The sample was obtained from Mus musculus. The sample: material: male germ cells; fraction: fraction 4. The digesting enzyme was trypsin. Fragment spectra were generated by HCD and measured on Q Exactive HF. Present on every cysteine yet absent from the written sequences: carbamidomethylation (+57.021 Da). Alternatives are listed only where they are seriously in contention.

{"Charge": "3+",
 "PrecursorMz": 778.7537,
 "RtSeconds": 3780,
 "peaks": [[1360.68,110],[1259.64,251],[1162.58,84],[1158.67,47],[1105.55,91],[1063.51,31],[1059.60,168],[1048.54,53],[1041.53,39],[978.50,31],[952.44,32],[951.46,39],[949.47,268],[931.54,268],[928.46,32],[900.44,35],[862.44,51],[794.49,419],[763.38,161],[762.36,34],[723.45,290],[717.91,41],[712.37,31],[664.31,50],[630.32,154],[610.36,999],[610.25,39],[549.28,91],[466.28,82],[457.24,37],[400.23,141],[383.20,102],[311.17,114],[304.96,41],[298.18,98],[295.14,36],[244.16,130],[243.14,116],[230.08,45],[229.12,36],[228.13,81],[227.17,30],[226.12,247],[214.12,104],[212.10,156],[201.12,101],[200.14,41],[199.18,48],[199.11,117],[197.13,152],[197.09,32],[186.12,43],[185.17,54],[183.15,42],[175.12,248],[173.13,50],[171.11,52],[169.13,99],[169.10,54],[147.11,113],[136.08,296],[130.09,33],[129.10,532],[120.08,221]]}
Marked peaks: y1 +R at 175.12, y3 +PQ at 400.23, y5 +PL at 610.36, y6 +I at 723.45, y7 +A at 794.49, y8 +H at 931.54, y8²⁺ at 466.28, y9 +Q at 1059.60, y10 +V at 1158.67, y12²⁺ +LY at 717.91, b2 +VN at 214.12, b4 +KD at 457.24, b8 at 900.44, y3-NH3 at 383.20, b2-NH3 at 197.09, a2 at 186.12, internal NL-CO at 200.14, internal DL-CO at 201.12, internal PQ at 226.12, internal NL at 228.13, internal DL at 229.12, internal DN at 230.08, internal NK at 243.14, imm Y at 136.08
Candidates:
  VNKDNLTDLYVQHAIPLPQR (confidence 99%)
Mass error: -4.2 ppm
Intensity explained: 51%
Bonds covered: 11 of 19
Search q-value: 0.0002
Taxon: Mus musculus
Precursor neutral mass: 2333.239 Da
Order not shown by the fragments: V1-N2, K3-D4, N5-D8, L9-Y10, P16-L17, P18-Q19
Further peaks fit a co-eluting peptide: VPTPNVSVVDLTCR, 2+, precursor 778.91. Ions: b2 at 197.13, b3 at 298.18, y4 at 549.28, y5 at 664.31, y6 at 763.38, y7 at 862.44, y8 at 949.47, y9 at 1048.54, y11 at 1259.64, y12 at 1360.68